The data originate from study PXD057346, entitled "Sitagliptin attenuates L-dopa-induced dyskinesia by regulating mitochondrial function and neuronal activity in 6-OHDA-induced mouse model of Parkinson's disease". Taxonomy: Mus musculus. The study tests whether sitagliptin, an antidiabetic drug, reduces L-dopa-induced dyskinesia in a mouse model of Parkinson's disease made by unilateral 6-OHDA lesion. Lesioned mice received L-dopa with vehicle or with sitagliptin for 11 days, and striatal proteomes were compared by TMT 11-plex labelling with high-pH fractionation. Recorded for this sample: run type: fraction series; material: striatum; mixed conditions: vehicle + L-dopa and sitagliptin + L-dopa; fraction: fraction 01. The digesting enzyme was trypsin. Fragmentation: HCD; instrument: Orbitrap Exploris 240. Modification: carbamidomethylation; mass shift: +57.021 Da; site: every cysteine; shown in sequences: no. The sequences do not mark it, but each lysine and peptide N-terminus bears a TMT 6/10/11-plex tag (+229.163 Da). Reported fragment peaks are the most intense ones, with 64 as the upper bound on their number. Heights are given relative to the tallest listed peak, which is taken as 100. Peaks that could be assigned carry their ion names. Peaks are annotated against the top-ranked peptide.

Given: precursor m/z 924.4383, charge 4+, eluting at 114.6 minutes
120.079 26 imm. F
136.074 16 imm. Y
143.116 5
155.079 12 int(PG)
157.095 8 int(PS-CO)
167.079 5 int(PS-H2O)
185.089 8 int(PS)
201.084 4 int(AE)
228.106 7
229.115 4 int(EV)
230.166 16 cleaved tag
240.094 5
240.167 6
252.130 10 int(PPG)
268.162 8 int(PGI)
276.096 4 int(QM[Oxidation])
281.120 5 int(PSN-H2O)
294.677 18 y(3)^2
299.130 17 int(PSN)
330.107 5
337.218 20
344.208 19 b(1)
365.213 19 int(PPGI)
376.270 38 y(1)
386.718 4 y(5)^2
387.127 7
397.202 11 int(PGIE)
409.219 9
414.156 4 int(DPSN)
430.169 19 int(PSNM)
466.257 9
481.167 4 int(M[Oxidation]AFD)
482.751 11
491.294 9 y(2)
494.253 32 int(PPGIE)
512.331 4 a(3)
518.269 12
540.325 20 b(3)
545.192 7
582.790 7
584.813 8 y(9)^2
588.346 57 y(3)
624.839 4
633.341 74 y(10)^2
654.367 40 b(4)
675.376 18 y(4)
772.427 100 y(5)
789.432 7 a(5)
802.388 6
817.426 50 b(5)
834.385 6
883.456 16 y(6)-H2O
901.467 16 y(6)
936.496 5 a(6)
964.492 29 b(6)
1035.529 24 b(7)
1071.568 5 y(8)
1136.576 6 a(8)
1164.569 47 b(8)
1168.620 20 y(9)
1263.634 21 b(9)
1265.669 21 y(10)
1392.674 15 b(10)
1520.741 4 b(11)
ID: NPVNYFAEVEQM[Oxidation]AFDPSNMPPGIEPSPDK (90%) or NPVNYFAEVEQMAFDPSNM[Oxidation]PPGIEPSPDK (10%)
Calculated monoisotopic mass: 3693.7737 Da
Precursor error: -13.4 ppm
Explained intensity: 88%
Backbone bonds with an ion: 19 of 28
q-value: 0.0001
Taxon: Mus musculus